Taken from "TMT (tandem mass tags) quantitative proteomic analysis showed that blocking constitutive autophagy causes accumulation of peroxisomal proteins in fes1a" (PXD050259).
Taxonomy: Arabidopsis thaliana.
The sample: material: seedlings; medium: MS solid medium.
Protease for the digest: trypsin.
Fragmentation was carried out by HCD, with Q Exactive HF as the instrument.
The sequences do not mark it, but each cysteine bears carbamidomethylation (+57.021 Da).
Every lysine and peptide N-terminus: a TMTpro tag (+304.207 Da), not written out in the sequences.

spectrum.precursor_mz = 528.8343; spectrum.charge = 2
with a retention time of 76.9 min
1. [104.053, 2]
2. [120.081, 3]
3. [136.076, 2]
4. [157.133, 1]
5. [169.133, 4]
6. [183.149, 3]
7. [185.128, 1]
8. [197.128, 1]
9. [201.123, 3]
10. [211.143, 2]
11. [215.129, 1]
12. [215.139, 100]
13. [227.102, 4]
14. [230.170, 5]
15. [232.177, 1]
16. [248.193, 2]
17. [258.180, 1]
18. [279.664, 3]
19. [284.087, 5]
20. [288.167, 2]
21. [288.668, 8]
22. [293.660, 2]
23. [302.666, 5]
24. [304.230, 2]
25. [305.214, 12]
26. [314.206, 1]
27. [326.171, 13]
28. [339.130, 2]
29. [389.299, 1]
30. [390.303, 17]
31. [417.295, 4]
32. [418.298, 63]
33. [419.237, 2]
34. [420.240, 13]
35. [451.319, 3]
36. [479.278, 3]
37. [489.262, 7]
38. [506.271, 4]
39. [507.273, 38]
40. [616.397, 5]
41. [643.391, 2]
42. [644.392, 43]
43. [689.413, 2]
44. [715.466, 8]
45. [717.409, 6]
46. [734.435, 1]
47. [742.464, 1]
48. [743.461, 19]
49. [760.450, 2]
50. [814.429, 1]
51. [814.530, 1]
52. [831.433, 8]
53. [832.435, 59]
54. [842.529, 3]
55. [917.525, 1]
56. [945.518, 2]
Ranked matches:
* LPEVVPV | 85%
Modifications: only the fixed ones
Formula: C44[13C]7H86N8[15N]2O13
Explained intensity: 57%
Backbone bonds with an ion: 4 of 6
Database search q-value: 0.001
Organism: Arabidopsis thaliana
Observed mass: 1055.654 Da
Stretches of unproven order: P2-E3, P6-V7
Explained peaks:
| m/z | ion |
|---|---|
| 215.139 | y2 |
| 418.298 | b1 |
| 644.392 | b3 |
| 743.461 | b4 |
| 390.303 | a1 |
| 326.171 | PEV internal |
| 305.214 | whole tag |
| 715.466 | a4 |
| 616.397 | a3 |
| 227.102 | PE internal |
| 842.529 | b5 |
| 197.128 | y2-H2O |
| 314.206 | y3 |
| 814.530 | a5 |